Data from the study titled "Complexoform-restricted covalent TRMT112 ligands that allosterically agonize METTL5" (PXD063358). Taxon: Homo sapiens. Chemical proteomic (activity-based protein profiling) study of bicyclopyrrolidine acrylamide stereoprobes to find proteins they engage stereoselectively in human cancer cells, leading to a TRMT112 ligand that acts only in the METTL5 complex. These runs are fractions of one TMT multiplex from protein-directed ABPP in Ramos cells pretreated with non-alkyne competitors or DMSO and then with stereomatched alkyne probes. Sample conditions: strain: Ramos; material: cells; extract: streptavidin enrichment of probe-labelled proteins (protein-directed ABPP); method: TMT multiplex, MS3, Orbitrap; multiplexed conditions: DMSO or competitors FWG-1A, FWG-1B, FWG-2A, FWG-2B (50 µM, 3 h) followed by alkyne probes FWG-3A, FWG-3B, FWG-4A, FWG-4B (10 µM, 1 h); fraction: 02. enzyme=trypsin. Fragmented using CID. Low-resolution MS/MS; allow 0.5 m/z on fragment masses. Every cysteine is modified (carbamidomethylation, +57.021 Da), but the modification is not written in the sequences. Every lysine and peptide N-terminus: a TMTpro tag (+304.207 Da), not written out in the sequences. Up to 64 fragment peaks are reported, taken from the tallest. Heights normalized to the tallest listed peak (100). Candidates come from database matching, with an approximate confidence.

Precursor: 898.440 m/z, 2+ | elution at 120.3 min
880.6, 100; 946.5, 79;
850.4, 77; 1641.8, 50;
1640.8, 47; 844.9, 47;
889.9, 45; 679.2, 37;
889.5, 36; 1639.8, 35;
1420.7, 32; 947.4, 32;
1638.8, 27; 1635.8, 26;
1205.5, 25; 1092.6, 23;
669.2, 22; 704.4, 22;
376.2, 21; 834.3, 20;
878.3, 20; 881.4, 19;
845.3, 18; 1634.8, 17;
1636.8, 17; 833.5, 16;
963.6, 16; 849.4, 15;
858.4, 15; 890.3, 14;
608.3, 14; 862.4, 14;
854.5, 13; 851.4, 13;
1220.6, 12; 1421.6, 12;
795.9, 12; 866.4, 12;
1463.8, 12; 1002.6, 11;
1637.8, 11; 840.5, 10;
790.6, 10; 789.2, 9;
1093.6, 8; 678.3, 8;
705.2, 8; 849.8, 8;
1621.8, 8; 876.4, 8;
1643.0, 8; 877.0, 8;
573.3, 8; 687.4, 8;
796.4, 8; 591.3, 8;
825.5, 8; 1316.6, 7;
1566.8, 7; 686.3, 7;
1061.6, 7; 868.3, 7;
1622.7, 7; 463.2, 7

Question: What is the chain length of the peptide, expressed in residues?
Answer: Residues: 14.

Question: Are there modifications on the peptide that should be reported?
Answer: No, nothing to report.

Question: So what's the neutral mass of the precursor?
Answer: Result 1794.865 Da; calc: (m/z − 1.00728) × 2.

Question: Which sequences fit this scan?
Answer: ASQGSDLEQNEASR (prob. 0.99)

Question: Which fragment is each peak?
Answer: 946.5 y_8; 850.4 b_6; 889.5 precursor-18^2; 1420.7 y_13; 947.4 y_8 13C; 1205.5 y_11; 1092.6 b_8; 704.4 y_6; 376.2 b_1; 833.5 b_6-17 or y_7; 963.6 b_7; 851.4 b_6 13C; 1220.6 b_9; 1421.6 y_13 13C; 1463.8 b_11; 1093.6 b_8 13C; 705.2 y_6 13C; 1621.8 b_13; 573.3 b_3-18; 687.4 y_6-17; 591.3 b_3; 686.3 y_6-18; 1061.6 y_9; 1622.7 b_13 13C; 463.2 b_2

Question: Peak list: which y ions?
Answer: y6, y8, y9, y11 and y13.

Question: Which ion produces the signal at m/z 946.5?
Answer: Ion y_8 is the peak at m/z 946.5: the last 8 residues (LEQNEASR), charge 1+.